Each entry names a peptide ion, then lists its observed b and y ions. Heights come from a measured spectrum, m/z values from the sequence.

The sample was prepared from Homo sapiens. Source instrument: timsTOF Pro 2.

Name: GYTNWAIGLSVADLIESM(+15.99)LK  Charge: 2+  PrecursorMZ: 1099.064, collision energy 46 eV
322.140	100	b3
436.183	60	b4
494.264	20	y4
622.262	18	b5
623.307	18	y5
693.299	18	b6
736.391	42	y6
806.383	47	b7
849.475	18	y7
976.489	48	b9
1035.539	18	y9
1221.640	52	y11
1391.745	18	y13
1575.866	37	y15

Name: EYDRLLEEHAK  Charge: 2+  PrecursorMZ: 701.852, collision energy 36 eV
484.251	100	y4
613.294	32	y5
677.325	29	b5
726.378	95	y6
919.452	34	b7
1048.495	68	b8
1185.553	29	b9

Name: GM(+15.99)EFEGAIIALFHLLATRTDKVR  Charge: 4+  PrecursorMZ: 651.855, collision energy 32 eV
481.175	74	b4
530.317	60	y9 2+
586.859	100	y10 2+
655.389	21	y11 2+
728.923	38	y12 2+
773.392	64	b14 2+
785.465	17	y13 2+
820.983	59	y14 2+
875.506	83	y7
877.525	43	y15 2+
1062.618	21	y19 2+

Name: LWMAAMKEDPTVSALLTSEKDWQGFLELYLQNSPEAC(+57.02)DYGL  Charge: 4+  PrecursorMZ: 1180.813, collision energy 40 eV
352.187	78	y3
467.214	33	y4
627.244	32	y5
698.281	14	y6
827.324	33	y7
924.377	15	y8
1125.452	88	y10
1252.614	17	b22 2+
1253.510	32	y11
1274.591	19	b11
1316.643	42	b23 2+
1366.594	62	y12
1418.688	100	b25 2+
1475.230	18	b26 2+

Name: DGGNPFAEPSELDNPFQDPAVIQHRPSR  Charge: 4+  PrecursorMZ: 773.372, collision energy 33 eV
230.077	38	b3
344.120	63	b4
441.173	48	b5
447.257	93	y7 2+
580.836	100	y10 2+
588.241	44	b6
638.349	51	y11 2+
659.278	11	b7
702.379	74	y12 2+
775.913	19	y13 2+
780.422	58	y6
788.321	55	b8
824.439	76	y14 2+
881.461	24	y15 2+
938.974	67	y16 2+
972.406	24	b10
995.516	28	y17 2+
1060.038	38	y18 2+
1101.448	11	b11
1152.080	37	y20 2+
1214.532	11	b12
1252.120	12	y22 2+
1275.692	23	y11
1329.559	22	b13

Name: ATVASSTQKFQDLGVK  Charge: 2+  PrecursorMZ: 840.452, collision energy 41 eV
246.181	81	y2
272.160	59	b3
303.203	56	y3
343.198	52	b4
416.287	87	y4
430.230	39	b5
517.262	41	b6
531.314	20	y5
618.309	50	b7
659.372	22	y6
746.368	65	b8
806.441	52	y7
874.463	61	b9
934.536	39	y8
1062.594	96	y9
1149.590	22	b11
1163.642	26	y10
1250.674	72	y11
1264.617	100	b12
1337.706	22	y12
1377.701	19	b13
1408.743	78	y13
1507.812	43	y14

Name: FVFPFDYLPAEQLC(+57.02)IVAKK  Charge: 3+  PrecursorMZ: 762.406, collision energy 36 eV
247.144	49	b2
275.208	32	y2
346.245	30	y3
394.213	37	b3
416.260	34	y7 2+
445.313	7	y4
491.265	14	b4
544.810	43	y9 2+
558.397	40	y5
628.855	35	y11 2+
685.397	27	y12 2+
718.428	16	y6
766.929	28	y13 2+
824.442	24	y14 2+
831.512	18	y7
897.977	44	y15 2+
946.503	48	y16 2+
959.571	8	y8
1020.037	63	y17 2+
1088.613	19	y9
1256.703	100	y11
1369.787	24	y12
1532.850	15	y13

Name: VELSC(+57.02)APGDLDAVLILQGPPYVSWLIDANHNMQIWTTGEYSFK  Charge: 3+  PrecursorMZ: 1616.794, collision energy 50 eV
381.213	27	y3
730.341	35	y6
929.403	67	b9
1118.515	100	y9
1227.581	30	y20 2+
1499.216	83	y25 2+
1527.726	27	y26 2+
1591.756	55	y27 2+

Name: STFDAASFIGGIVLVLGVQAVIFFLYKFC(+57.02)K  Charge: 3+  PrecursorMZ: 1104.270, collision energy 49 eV
307.143	19	y2
451.182	33	b4
454.212	15	y3
522.219	15	b5
582.307	34	y4
593.257	73	b6
718.394	79	y11 2+
745.370	60	y5
827.357	54	b8
831.957	79	y13 2+
860.468	100	y14 2+
917.010	16	y15 2+
997.463	36	b10
1005.523	43	y7
1072.621	48	y18 2+
1129.163	73	y19 2+
1157.673	36	y20 2+
1167.568	45	b12
1186.184	40	y21 2+
1242.726	66	y22 2+
1359.776	16	y24 2+
1364.744	42	y10
1395.295	39	y25 2+
1435.781	37	y11
1488.327	15	y27 2+
1563.839	36	y12
1662.908	31	y13

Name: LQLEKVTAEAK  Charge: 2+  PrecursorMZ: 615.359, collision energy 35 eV
218.150	78	y2
242.150	24	b2
355.234	38	b3
618.346	57	y6
746.441	17	y7
875.483	52	y8
988.567	40	y9
1083.604	100	b10
1116.626	47	y10

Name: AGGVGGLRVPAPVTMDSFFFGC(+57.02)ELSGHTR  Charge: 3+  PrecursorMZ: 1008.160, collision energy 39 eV
468.275	14	b11 2+
508.733	46	y9 2+
557.279	43	y5
582.267	74	y10 2+
616.859	74	b14 2+
655.801	100	y11 2+
739.893	82	b16 2+
799.406	41	y7
935.542	47	b11
959.436	30	y8
1004.011	64	b20 2+
1163.526	14	y10
1310.595	15	y11
1312.641	14	y23 2+
1369.662	57	y25 2+
1419.197	57	y26 2+

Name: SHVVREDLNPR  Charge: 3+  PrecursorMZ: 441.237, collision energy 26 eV
225.098	30	b2
272.172	27	y2
324.167	23	b3
386.215	12	y3
412.206	35	b7 2+
423.235	17	b4
450.238	15	y7 2+
499.299	34	y4
499.773	67	y8 2+
549.307	100	y9 2+
614.326	20	y5
617.836	10	y10 2+
743.368	7	y6
823.406	26	b7
936.490	18	b8